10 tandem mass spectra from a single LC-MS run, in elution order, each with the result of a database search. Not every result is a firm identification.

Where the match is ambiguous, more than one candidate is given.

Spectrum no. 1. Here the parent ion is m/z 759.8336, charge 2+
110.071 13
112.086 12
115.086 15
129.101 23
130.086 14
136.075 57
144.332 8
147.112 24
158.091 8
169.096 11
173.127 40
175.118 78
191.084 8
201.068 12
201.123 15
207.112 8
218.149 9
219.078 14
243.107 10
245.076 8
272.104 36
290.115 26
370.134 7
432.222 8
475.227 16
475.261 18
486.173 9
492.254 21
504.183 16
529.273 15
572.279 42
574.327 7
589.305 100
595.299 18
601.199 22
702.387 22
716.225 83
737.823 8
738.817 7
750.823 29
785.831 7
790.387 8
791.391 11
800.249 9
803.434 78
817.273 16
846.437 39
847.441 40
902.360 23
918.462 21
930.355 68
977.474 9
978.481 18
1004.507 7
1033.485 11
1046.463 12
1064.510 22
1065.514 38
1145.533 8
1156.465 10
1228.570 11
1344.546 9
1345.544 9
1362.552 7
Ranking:
#1 C(+39.99)GERDDTLPPGYR - 70%
#2 anything else - 30%
Fragment matches:
112.086 imm R-NH3
136.075 imm Y
158.091 y1-NH3
175.118 y1
475.227 y4-NH3
486.173 b4
492.254 y4
572.279 y5-NH3
589.305 y5
595.299 y10++
601.199 b5
702.387 y6
716.225 b6
750.823 p-H2O++
800.249 b7-NH3
803.434 y7
817.273 b7
902.360 a8
918.462 y8
930.355 b8
1033.485 y9
1344.546 b12
1345.544 b12 iso1

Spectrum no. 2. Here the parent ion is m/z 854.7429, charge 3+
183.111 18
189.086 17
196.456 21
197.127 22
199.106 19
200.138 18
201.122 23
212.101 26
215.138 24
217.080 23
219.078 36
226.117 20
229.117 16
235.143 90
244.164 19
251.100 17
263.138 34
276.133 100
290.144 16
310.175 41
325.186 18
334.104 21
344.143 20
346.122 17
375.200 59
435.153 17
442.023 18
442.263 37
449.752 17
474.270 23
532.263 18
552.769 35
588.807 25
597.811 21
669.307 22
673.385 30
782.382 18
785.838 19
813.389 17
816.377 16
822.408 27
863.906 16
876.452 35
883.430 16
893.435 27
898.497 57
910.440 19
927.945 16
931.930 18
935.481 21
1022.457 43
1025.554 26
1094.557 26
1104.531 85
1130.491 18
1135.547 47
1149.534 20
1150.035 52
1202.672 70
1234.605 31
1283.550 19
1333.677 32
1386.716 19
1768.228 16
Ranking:
#1 LMTGEHIGALAM(+15.99)SEPNAGSDVVSMK via the M+1 peak - 85%
#2 anything else - 15%
Chemical formula: C106H177N29O38S3 | Theoretical neutral mass: 2560.1971 Da | Explained intensity: 14% | Bond coverage: 5 of 24 | Protein match: Isovaleryl-CoA dehydrogenase, mitochondrial (IVD, A0A671YL62) | Protein's organism: Sparus aurata | Residues the ladder does not order: L1-I7, G8-A9, L10-A11, M12-E14, P15-N16, A17-K25
Fragment matches:
552.769 y11++
782.382 b7
893.435 y9
910.440 b9
1094.557 b11
1104.531 y11
1150.035 y23-H2O++

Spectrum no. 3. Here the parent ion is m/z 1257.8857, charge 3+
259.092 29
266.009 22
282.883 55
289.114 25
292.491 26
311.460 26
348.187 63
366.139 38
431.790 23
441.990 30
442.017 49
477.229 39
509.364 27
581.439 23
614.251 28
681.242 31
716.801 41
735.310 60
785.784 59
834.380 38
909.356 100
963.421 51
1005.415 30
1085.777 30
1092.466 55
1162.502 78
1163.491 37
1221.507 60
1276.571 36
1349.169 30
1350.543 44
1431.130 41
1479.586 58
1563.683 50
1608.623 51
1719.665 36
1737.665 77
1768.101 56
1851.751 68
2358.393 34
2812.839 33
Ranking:
#1 KC(+57.02)EESTSSPGVSNSIGEGIIEEEEEEEVEEESNK via the M+2 peak - 90%
Chemical formula: C151H241N39O71S | Theoretical neutral mass: 3768.6167 Da | Explained intensity: 56% | Bond coverage: 14 of 33 | Protein match: Protein phosphatase methylesterase 1 (PPME1, A0A671X4A4) | Protein's organism: Sparus aurata | Residues the ladder does not order: K1-S8, P9-V11, S12-I15, G16-I20, S32-K34
Fragment matches:
259.092 int. EE
289.114 int. SNS
348.187 y3
477.229 y4
716.801 b14-H2O++
735.310 y6
834.380 y7
909.356 b8
963.421 y8
1092.466 y9
1162.502 b11
1221.507 y10
1350.543 y11
1431.130 y26++
1479.586 y12
1563.683 b15
1608.623 y13
1719.665 y14-H2O
1737.665 y14

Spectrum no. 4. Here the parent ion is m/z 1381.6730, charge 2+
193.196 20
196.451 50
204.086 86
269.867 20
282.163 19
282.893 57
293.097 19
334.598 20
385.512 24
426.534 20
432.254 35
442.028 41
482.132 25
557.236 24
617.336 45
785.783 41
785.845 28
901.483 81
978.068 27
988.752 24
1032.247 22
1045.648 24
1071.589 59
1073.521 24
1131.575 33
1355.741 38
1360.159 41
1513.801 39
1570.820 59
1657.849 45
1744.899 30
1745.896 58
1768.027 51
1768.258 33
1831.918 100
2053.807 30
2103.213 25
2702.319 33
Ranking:
#1 TSTSYSFRSSSGGTGGGIGLGGGLGGAGTVR via the M+1 peak - 90%
Chemical formula: C114H185N37O43 | Theoretical neutral mass: 2760.3427 Da | Explained intensity: 41% | Bond coverage: 10 of 30 | Protein match: Keratin 15 (krt94, A0A671TYG0) | Protein's organism: Sparus aurata | Residues the ladder does not order: T1-R8, G13-T14, G15-I18, G19-L20, G21-L24, G25-A27, G28-R31
Fragment matches:
432.254 y4
617.336 y7
901.483 y11
1071.589 y13
1355.741 y17
1513.801 y19
1570.820 y20
1657.849 y21
1744.899 y22
1745.896 y22 iso1
1831.918 y23

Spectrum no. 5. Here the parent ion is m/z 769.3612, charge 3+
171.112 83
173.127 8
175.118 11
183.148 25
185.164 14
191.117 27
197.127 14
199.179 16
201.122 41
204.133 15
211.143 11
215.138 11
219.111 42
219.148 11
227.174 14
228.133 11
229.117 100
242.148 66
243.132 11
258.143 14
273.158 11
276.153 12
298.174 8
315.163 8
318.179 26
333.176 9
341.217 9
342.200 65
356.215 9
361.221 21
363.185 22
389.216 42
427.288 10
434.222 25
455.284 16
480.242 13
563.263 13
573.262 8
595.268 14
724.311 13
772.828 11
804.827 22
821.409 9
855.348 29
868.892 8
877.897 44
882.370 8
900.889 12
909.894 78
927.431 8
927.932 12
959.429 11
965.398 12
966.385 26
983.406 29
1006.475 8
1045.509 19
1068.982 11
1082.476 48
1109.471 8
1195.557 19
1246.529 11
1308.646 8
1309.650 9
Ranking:
#1 AVAFVPISGW(+31.99)HGDNM(+15.99)LEASEK - 85%
#2 anything else - 15%
Chemical formula: C101H152N26O34S | Theoretical neutral mass: 2305.0685 Da | Precursor error: -2.9 ppm | Explained intensity: 41% | Bond coverage: 11 of 20 | Protein match: Elongation factor 1-alpha (LOC115578801, A0A671YTV1) | Protein's organism: Sparus aurata | Residues the ladder does not order: A1-V2, P6-I7, S8-W10, G12-L16, E20-K21
Fragment matches:
171.112 b2
242.148 b3
258.143 y2-H2O
276.153 y2
298.174 int. PIS
318.179 int. VAF
361.221 a4
363.185 y3
389.216 b4
434.222 y4
563.263 y5
573.262 int. PISGW(+31.99)
772.828 y14-CH4SO++
804.827 y14++
877.897 y16-CH4SO++
900.889 y16-H2O++
909.894 y16++
927.431 y17-CH4SO++
927.932 y17-CH4SO++ iso1
959.429 y17++
1109.471 y10
1246.529 y11

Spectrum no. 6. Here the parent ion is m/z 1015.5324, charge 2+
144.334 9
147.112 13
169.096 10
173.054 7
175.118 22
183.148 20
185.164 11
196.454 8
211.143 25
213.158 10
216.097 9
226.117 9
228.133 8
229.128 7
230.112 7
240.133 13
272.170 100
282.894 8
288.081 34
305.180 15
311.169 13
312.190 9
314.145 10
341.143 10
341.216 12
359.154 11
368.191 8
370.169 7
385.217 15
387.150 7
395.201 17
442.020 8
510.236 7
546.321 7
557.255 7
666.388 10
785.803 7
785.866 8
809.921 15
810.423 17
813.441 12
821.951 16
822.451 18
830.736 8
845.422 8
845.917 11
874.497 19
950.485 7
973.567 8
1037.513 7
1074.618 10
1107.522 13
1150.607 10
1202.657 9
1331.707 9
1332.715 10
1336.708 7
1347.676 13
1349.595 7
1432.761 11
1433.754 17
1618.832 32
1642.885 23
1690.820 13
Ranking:
#1 GDDVPLTEQTVTQVLQSAK via the M+1 peak - 99%
Chemical formula: C86H145N23O33 | Theoretical neutral mass: 2028.0375 Da | Explained intensity: 32% | Bond coverage: 12 of 18 | Protein match: Coatomer subunit zeta (COPZ1, A0A671X9N0) | Protein's organism: Sparus aurata | Residues the ladder does not order: G1-D2, P5-L6, T12-V14, L15-Q16, S17-A18
Fragment matches:
147.112 y1
173.054 b2
288.081 b3
305.180 y3
312.190 int. PLT
341.216 int. QVL
359.154 a4
387.150 b4
546.321 y5
813.441 y15-NH3++
821.951 y15++
822.451 y15++ iso1
874.497 y8
973.567 y9
1074.618 y10
1202.657 y11
1331.707 y12
1332.715 y12 iso1
1432.761 y13
1433.754 y13 iso1
1642.885 y15

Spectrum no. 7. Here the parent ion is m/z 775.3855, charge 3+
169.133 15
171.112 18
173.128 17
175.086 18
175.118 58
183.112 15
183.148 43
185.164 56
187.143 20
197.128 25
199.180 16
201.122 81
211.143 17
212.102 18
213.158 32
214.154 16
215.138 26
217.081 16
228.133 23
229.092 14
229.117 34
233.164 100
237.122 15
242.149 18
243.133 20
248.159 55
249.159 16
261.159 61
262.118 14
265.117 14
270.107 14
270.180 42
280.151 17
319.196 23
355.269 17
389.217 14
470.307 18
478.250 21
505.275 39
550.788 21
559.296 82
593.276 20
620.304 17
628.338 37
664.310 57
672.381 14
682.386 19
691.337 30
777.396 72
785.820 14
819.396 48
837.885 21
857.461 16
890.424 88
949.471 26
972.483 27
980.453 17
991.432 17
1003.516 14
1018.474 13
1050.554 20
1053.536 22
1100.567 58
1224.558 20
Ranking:
#1 FLYGDRSGVNN(+0.98)PLAQADWATK - 50%
#2 FLYGDRSGVN(+0.98)NPLAQADWATK - 35%
#3 anything else - 15%
Protein match: Myosin-9 (MYH9, A0A671YFA5) | Protein's organism: Sparus aurata
Fragment matches for the leading candidate:
233.164 a2
248.159 y2
261.159 b2
319.196 y3
505.275 y4
550.788 y10++
620.304 y5
691.337 y6
819.396 y7
890.424 y8
1003.516 y9
1100.567 y10
1224.558 b11

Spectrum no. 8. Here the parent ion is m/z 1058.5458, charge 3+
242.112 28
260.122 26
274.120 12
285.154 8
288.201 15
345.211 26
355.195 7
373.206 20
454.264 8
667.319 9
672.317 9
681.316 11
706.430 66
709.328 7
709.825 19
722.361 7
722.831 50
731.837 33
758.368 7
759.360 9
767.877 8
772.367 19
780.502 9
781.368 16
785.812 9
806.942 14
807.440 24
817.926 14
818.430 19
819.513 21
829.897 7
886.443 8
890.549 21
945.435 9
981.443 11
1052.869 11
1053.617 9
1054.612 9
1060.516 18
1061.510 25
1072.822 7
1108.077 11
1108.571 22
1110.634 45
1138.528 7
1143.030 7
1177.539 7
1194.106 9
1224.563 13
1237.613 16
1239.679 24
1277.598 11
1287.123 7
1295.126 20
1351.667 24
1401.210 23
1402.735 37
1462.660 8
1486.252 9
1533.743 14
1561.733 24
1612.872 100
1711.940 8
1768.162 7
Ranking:
#1 TTGIVLDSGDGVSHTVPIYEGYALPHAILR with a sodium ion in place of a proton (+21.982 Da); the site is not settled - 90%
Fragment matches:
242.112 b3-H2O
260.122 b3
288.201 y2
345.211 y6-NH3++
355.195 b4-H2O
373.206 b4
454.264 b5-H2O
672.317 b14-H2O++
681.316 b14++
706.430 y6
722.831 b15-H2O++
731.837 b15++
772.367 b16-H2O++
781.368 b16++
806.942 y14++
807.440 y14++ iso1
819.513 y7
829.897 b17++
886.443 b18++
890.549 y8
981.443 b10
1052.869 p-NH3+++
1053.617 y9
1054.612 y9 iso1
1110.634 y10
1194.106 y22++
1224.563 b13
1237.613 y23++
1239.679 y11
1295.126 y24++
1401.210 y26++
1402.735 y12
1462.660 b15
1486.252 y28++
1533.743 a16
1561.733 b16
1612.872 y14
1711.940 y15

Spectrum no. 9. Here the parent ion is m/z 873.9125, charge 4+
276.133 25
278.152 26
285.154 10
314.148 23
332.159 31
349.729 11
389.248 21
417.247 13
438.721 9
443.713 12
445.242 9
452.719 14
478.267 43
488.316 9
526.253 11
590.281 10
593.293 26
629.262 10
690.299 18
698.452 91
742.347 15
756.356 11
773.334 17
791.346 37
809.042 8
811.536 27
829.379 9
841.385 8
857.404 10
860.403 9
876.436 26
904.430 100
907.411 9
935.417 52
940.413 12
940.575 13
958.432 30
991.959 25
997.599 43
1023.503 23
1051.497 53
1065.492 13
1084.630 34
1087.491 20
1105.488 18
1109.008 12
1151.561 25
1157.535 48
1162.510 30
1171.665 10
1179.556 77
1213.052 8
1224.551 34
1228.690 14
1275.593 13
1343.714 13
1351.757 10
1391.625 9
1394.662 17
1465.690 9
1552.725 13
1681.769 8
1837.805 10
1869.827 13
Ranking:
#1 FRC(+57.02)PETLFQPSFIGMESAGIHETTYN(+0.98)SIMK - 99%
Chemical formula: C155H234N38O48S3 | Theoretical neutral mass: 3491.6200 Da | Precursor error: +0.3 ppm | Explained intensity: 64% | Bond coverage: 20 of 29 | Residues the ladder does not order: F1-E5, G14-M15, G19-I20, E22-T23, S27-I28, M29-K30
Fragment matches:
276.133 int. FQ
278.152 y2
314.148 int. PSF-H2O
332.159 int. PSF
443.713 b7-H2O++
445.242 int. PSFI
452.719 b7++
478.267 y4
526.253 b8++
590.281 b9++
593.293 y5
690.299 b5
756.356 y6
773.334 b6-H2O
791.346 b6
841.385 y15++
857.404 y7
876.436 a7
904.430 b7
935.417 y17++
991.959 y18++
1023.503 a8
1051.497 b8
1065.492 y19++
1087.491 y9
1109.008 y20++
1151.561 a9
1157.535 y21++
1179.556 b9
1213.052 y22-NH3++
1224.551 y10
1394.662 y12
1465.690 y13
1552.725 y14
1681.769 y15
1869.827 y17

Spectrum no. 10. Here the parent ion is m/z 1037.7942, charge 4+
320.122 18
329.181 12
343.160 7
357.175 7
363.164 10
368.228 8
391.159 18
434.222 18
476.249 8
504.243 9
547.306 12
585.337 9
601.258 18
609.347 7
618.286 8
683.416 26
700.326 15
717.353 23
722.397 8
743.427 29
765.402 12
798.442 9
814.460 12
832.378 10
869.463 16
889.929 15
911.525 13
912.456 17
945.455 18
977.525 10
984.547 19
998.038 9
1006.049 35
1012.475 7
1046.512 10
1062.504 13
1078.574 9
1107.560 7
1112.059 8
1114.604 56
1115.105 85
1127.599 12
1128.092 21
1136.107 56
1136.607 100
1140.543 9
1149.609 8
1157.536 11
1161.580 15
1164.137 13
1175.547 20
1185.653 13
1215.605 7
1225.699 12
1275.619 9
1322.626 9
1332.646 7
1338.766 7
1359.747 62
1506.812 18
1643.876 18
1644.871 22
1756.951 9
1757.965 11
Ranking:
#1 FDGALNVDLTEFQTNLVPYPRIHFPLATYAPVISAEK via the M+1 peak - 95%
Chemical formula: C194H292N46O55 | Theoretical neutral mass: 4146.1466 Da | Explained intensity: 41% | Bond coverage: 21 of 36 | Residues the ladder does not order: F1-G3, Q13-R21, P25-L26, P31-V32, S34-K37
Fragment matches:
320.122 b3
329.181 y3-H2O
357.175 int. DGAL
363.164 a4
391.159 b4
434.222 y4
476.249 a5
504.243 b5
547.306 y5
601.258 b6-NH3
618.286 b6
700.326 b7-NH3
717.353 b7
743.427 y7
814.460 y8
832.378 b8
945.455 b9
977.525 y9
1046.512 b10
1078.574 y10
1149.609 y11
1157.536 b11-H2O
1175.547 b11
1322.626 b12
1359.747 y13
1506.812 y14
1643.876 y15
1644.871 y15 iso1
1756.951 y16
1757.965 y16 iso1

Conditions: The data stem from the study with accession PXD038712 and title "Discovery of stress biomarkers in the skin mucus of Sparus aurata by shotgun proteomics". Sample origin: Sparus aurata. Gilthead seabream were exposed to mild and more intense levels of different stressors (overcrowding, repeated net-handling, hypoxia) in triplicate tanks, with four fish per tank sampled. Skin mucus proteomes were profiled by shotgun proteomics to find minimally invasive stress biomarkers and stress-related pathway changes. Experimental condition: material: skin mucus; treatment: hypoxia. The protease used was trypsin. Spectra were acquired on Q Exactive.